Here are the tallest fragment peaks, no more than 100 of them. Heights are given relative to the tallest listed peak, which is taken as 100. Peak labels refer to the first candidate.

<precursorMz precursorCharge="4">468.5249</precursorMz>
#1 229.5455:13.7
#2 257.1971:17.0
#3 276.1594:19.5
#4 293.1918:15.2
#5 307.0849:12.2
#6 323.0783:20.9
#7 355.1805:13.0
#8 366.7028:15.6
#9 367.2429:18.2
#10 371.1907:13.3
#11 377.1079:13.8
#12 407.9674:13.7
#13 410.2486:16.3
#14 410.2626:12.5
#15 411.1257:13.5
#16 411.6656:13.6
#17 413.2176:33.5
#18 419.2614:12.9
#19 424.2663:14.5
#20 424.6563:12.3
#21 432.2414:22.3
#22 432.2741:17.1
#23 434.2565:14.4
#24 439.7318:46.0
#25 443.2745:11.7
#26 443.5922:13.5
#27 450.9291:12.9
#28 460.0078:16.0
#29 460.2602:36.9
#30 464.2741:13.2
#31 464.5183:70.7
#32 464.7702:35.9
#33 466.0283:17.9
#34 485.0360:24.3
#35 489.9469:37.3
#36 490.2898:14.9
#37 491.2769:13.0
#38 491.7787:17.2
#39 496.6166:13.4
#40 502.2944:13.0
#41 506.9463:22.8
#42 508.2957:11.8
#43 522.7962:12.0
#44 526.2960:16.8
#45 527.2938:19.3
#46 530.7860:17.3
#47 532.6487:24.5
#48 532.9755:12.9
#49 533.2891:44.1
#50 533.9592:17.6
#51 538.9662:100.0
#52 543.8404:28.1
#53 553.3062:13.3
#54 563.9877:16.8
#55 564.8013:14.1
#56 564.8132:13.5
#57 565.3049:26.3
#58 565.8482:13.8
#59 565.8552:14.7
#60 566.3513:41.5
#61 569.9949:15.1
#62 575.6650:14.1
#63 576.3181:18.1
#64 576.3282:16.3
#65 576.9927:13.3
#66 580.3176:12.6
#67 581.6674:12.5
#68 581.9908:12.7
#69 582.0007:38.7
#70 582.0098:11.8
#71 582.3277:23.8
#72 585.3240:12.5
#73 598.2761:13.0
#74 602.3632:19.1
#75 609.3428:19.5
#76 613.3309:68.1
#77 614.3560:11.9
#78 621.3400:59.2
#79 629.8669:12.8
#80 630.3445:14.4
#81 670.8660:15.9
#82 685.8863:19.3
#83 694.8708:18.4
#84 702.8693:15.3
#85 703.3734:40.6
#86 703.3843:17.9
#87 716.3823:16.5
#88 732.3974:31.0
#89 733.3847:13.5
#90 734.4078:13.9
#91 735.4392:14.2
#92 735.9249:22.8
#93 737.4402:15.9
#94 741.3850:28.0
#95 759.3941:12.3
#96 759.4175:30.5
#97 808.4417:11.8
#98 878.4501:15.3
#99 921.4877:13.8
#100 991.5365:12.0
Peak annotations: 276.1594 y2; 413.2176 y3; 526.2960 y4; 613.3309 y5; 741.3850 y6; 371.1907 y6++; 878.4501 y7; 439.7318 y7++; 991.5365 y8; 564.8013 y9++; 621.3400 y10++; 702.8693 y11++; 759.4175 y12++; 538.9662 y13+++; 581.6674 y14+++; 257.1971 b2; 565.8482 b9++; 629.8669 b10++; 532.6487 b13+++; 508.2957 y4-H2O; 464.2741 prec-NH3++++; 737.4402 int(PLYLHL)
Best candidate: KKPLYLHLHQSLHKE (0.99)
Mods: none
Formula: C87H139N25O21
Calculated mass: 1870.0577 Da
Precursor mass error: +6.8 ppm
Organism: Mus musculus
Measured neutral mass: 1870.070 Da

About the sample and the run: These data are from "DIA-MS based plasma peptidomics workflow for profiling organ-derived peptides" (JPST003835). Sample from Mus musculus. Sample conditions: material: liver; extract: endogenous peptide extract. Enzyme: none (no digestion step). Recorded on timsTOF HT.